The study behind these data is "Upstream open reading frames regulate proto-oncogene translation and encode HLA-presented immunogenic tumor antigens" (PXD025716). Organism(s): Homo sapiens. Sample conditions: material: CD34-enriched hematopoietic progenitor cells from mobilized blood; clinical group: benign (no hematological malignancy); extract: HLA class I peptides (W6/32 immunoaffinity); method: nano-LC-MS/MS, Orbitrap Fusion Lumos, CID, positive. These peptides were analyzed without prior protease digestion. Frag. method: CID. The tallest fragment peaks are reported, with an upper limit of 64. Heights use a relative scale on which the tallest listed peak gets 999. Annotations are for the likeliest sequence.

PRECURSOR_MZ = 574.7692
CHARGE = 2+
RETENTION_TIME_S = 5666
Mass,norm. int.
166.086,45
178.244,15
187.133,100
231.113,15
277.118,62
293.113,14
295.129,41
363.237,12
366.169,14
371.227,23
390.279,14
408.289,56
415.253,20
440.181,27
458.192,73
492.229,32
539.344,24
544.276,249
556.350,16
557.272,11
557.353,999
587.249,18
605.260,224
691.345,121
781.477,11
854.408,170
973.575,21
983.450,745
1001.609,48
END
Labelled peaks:
166.086: y_1 +F
295.129: y_2 +E
458.192: y_3 +Y
605.260: y_4 +F
544.276: b_5
691.345: b_6 +F
854.408: b_7 +Y
983.450: b_8 +E
277.118: y_2-H2O
440.181: y_3-H2O
587.249: y_4-H2O
293.113: int YE
Top hit: FPEGLFYEF (confidence 99%)
Formula: C59H73N9O15; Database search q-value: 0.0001